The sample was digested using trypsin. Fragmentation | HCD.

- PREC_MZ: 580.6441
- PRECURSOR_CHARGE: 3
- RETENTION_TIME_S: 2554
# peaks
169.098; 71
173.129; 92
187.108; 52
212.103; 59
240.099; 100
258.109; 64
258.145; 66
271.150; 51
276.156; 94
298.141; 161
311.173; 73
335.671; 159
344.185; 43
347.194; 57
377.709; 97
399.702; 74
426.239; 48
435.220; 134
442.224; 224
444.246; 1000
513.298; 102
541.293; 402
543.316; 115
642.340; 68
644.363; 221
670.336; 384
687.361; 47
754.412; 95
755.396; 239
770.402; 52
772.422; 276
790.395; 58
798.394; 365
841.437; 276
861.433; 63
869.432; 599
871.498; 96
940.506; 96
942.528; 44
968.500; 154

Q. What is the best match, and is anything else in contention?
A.
1) RGPMVEQAVQTVPAEK, 99%

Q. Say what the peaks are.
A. 276.156 (y(2) +EK), 347.194 (y(3) +A), 444.246 (y(4) +P), 543.316 (y(5) +V), 644.363 (y(6) +T), 772.422 (y(7) +Q), 871.498 (y(8) +V), 942.528 (y(9) +A), 442.224 (b(4)), 541.293 (b(5) +V), 271.150 (b(5)++), 670.336 (b(6) +E), 335.671 (b(6)++), 798.394 (b(7) +Q), 399.702 (b(7)++), 869.432 (b(8) +A), 435.220 (b(8)++), 968.500 (b(9) +V), 258.145 (y(2)-H2O), 426.239 (y(4)-H2O), 754.412 (y(7)-H2O), 755.396 (y(7)-NH3), 377.709 (y(7)-H2O++), 513.298 (a(5)), 642.340 (a(6)), 770.402 (a(7)), 841.437 (a(8)), 940.506 (a(9)), 169.098 (int PA), 240.099 (int EQ-H2O), 258.109 (int EQ), 298.141 (int PAE)